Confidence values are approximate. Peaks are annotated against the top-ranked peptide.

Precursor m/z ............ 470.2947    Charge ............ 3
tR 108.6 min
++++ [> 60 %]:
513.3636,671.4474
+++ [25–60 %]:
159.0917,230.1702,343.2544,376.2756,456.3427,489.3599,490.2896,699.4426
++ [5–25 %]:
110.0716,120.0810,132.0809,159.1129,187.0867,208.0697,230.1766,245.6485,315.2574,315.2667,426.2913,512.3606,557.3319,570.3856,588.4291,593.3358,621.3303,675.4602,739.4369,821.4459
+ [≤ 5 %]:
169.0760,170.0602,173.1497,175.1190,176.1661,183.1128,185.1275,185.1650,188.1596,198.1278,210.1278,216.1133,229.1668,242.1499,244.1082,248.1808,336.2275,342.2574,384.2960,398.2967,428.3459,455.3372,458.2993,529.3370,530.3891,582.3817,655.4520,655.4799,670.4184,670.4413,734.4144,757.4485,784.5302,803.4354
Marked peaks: 376.2756 -> y1; 489.3599 -> y2; 588.4291 -> y3; 675.4602 -> y4; 343.2544 -> b1; 490.2896 -> b2; 621.3303 -> b3; 734.4144 -> b4; 821.4459 -> b5; 426.2913 -> b2-CH4SO; 557.3319 -> b3-CH4SO; 670.4184 -> b4-CH4SO; 757.4485 -> b5-CH4SO; 803.4354 -> b5-H2O; 315.2574 -> a1; 593.3358 -> a3; 230.1702 -> intact tag
First choice: [TMT6plex]-IM[Oxidation]MLSVLK[TMT6plex]
Probability correct: 0.99
Alternative assignments: none found
Modifications: a TMT 6/10/11-plex tag on the N-terminus, oxidation on M2 and a TMT 6/10/11-plex tag on K8
Formula: C58[13C]8H119N11[15N]2O15S2
Calculated mass: 1407.8599 Da
Precursor mass error: +1.7 ppm
Intensity explained: 42%
Bond coverage: 7 of 7
Species: Homo sapiens
Order taken from the database: none

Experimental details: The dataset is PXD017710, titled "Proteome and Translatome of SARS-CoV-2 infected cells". The sample was taken from Homo sapiens. Digested with trypsin. The peptide ions were fragmented by HCD; the mass spectrometer was Q Exactive HF.